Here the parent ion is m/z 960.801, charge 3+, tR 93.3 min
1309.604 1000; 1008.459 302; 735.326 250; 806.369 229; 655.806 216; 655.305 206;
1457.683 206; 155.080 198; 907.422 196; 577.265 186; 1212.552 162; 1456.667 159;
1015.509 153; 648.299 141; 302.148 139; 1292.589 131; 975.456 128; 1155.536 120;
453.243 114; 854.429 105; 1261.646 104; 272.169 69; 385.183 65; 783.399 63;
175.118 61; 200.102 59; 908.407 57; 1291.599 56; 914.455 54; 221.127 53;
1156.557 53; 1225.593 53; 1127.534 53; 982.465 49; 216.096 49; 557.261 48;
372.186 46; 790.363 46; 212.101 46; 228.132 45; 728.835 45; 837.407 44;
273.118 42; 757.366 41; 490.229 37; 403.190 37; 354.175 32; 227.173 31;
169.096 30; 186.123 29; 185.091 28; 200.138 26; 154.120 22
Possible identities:
* GAAPGVSNSLGAAGSQVFPGFTTASASNNSR, 99%
Mods: none | Elemental formula: C121H190N38O44 | Monoisotopic mass: 2879.3798 Da | Intensity explained: 76% | Precursor neutral mass: 2879.381 Da | Order not fixed by the main ion series: G1-A3, P4-G5, S7-L10, G11-V17, N28-S30
Fragment assignments: 155.080 internal PG, 169.096 internal AP, 175.118 y1, 200.102 b3, 200.138 internal QV-28, 216.096 internal SQ, 228.132 internal QV, 273.118 internal GSQ, 302.148 internal FPG, 354.175 b5, 372.186 internal NSLG, 453.243 b6, 490.229 y4, 577.265 y5, 648.299 y6, 655.305 y13(2+), 655.806 y13(2+)+i, 728.835 y14(2+), 735.326 y7, 806.369 y8, 837.407 b10-17, 854.429 b10, 907.422 y9, 1008.459 y10, 1155.536 y11, 1212.552 y12, 1291.599 y13-18, 1309.604 y13, 1456.667 y14, 1457.683 y14+i

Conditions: Proteolysis was carried out with trypsin. Instrument for these spectra: Q Exactive.